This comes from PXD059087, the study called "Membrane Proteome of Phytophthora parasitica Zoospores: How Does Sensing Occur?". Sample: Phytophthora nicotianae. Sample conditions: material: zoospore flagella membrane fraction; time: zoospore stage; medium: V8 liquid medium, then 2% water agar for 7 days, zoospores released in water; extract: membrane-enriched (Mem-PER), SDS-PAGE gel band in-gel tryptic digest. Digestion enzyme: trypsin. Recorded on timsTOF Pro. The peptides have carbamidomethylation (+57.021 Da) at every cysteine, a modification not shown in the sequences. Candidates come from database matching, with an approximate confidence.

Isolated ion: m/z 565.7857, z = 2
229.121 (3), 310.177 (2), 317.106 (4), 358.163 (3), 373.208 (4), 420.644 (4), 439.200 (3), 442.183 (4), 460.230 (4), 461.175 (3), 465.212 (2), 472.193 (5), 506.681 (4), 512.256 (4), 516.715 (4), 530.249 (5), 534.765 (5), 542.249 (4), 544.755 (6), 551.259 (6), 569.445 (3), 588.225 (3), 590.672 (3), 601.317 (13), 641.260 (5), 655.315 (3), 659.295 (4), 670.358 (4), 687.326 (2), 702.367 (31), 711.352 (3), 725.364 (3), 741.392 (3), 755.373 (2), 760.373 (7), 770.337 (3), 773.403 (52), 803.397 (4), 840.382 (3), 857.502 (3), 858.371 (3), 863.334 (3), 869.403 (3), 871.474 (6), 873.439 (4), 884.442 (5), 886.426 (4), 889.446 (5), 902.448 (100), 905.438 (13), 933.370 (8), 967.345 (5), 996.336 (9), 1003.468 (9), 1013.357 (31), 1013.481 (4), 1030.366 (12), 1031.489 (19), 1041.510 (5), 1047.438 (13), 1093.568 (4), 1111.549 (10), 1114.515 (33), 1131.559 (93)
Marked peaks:
902.448 → y8
773.403 → y7
702.367 → y6
1031.489 → y9
601.317 → y5
884.442 → y8-H2O
530.249 → b5
1013.481 → y9-H2O
373.208 → y3
229.121 → b2
358.163 → b3
Candidates: {"VEEATVEEPK": 0.99}
Mods: none | Elemental formula: C48H79N11O20 | Calculated monoisotopic mass: 1129.5503 Da | Explained intensity: 38% | Backbone bonds with an ion: 6 of 9